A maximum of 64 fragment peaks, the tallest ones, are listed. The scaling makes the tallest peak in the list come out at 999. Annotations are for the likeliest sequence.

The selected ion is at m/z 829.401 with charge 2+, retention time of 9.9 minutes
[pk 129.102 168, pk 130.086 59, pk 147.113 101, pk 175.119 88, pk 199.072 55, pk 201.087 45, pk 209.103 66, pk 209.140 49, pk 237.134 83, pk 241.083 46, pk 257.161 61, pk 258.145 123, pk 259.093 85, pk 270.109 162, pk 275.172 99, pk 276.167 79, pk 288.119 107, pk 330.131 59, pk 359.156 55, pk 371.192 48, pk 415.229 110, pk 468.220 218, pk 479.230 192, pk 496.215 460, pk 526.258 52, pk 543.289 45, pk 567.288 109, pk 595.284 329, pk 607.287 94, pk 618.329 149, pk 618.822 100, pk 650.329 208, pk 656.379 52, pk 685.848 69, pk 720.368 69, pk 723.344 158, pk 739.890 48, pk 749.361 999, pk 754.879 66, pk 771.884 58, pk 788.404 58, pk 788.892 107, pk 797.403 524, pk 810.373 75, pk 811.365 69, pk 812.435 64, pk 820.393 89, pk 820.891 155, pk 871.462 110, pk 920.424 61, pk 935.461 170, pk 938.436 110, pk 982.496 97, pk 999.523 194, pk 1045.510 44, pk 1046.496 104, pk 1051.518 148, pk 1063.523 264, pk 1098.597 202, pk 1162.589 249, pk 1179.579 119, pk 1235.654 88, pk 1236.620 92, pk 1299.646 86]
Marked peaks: [(129.102, "y1-H2O"), (130.086, "y1-NH3"), (147.113, "y1"), (199.072, "b2-H2O"), (209.103, "internal AH"), (209.140, "internal HV-CO"), (237.134, "internal HV"), (257.161, "y2-H2O"), (258.145, "y2-NH3"), (270.109, "b3-H2O"), (275.172, "y2"), (288.119, "b3"), (359.156, "b4"), (415.229, "y4-CH4SO"), (468.220, "a5"), (479.230, "y4"), (496.215, "b5"), (526.258, "b10++"), (543.289, "y5-CH4SO"), (567.288, "a6"), (595.284, "b6"), (607.287, "y5"), (618.329, "y11-CH4SO++"), (650.329, "y11++"), (685.848, "y12++"), (720.368, "y6"), (723.344, "b7"), (739.890, "y14-CH4SO++"), (771.884, "y14++"), (797.403, "precursor-CH4SO++"), (810.373, "b8"), (820.393, "precursor-H2O++"), (820.891, "precursor-NH3++"), (871.462, "y8-CH4SO"), (920.424, "b9-H2O"), (935.461, "y8"), (938.436, "b9"), (999.523, "y9-CH4SO"), (1045.510, "y9-H2O"), (1046.496, "y9-NH3"), (1051.518, "b10"), (1063.523, "y9"), (1098.597, "y10-CH4SO"), (1162.589, "y10"), (1179.579, "b11"), (1235.654, "y11-CH4SO"), (1299.646, "y11")]
Possible identities:
1) DTAAHVQSQLQGM(ox)QK | confident
Matched intensity: 75% | Bonds covered: 12 of 14 | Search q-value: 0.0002 | Measured neutral mass: 1656.787 Da | Residues whose order the peaks leave open: T2-A3, G12-M13

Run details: Experimental condition: strain: H9c2. Proteolysis was carried out with trypsin. The data were collected using HCD fragmentation.